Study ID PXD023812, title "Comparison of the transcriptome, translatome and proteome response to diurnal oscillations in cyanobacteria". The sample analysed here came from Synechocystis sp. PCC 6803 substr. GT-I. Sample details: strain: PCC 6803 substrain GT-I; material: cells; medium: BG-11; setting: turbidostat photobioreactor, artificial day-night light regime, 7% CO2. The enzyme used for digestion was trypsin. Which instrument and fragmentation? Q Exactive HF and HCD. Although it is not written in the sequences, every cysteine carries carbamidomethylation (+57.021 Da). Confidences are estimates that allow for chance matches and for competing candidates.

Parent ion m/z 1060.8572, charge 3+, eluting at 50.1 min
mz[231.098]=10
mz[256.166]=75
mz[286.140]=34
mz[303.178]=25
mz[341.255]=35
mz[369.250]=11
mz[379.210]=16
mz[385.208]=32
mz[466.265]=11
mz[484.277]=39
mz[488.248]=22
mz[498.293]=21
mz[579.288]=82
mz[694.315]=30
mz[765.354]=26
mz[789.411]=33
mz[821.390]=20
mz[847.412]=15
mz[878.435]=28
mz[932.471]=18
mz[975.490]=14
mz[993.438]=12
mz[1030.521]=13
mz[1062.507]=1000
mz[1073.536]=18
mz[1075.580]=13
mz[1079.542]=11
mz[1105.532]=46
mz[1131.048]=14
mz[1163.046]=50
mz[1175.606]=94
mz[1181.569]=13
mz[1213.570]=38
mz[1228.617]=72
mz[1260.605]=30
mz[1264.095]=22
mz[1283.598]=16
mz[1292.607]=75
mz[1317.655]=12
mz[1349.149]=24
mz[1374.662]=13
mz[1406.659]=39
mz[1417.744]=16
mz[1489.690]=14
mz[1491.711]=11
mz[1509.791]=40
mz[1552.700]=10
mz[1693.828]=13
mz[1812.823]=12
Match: VVGIDLGTTN[Deamidated]SCVAVM[Oxidation]EGGKPTVIAN[Deamidated]AEGFR - confident
Elemental formula: C135H222N36O48S2
Mass error: +0.6 ppm
Bonds covered: 18 of 30
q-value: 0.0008
From protein: Chaperone protein DnaK2 (dnaK2, P22358)
Taxon: Synechocystis sp.
Observed mass: 3179.550 Da
Assigned peaks: 379.210 y3 +GFR, 579.288 y5 +AE, 694.315 y6 +N[Deamidated], 765.354 y7 +A, 878.435 y8 +I, 1175.606 y11 +PTV, 1417.744 y14 +GGK, 1693.828 y16 +M[Oxidation]E, 847.412 y16^2, 932.471 y18^2 +AV, 1105.532 y21^2 +SCV, 1163.046 y22^2 +N[Deamidated], 1213.570 y23^2 +T, 1264.095 y24^2 +T, 1292.607 y25^2 +G, 1349.149 y26^2 +L, 1406.659 y27^2 +D, 1491.711 y29^2 +GI, 256.166 b3 +VVG, 369.250 b4 +I, 484.277 b5 +D, 1073.536 y21-CH4SO^2, 1131.048 y22-CH4SO^2, 1181.569 y23-CH4SO^2, 1260.605 y25-CH4SO^2, 1283.598 y25-H2O^2, 1374.662 y27-CH4SO^2, 466.265 b5-H2O, 341.255 a4, 286.140 GID internal, 385.208 VGID internal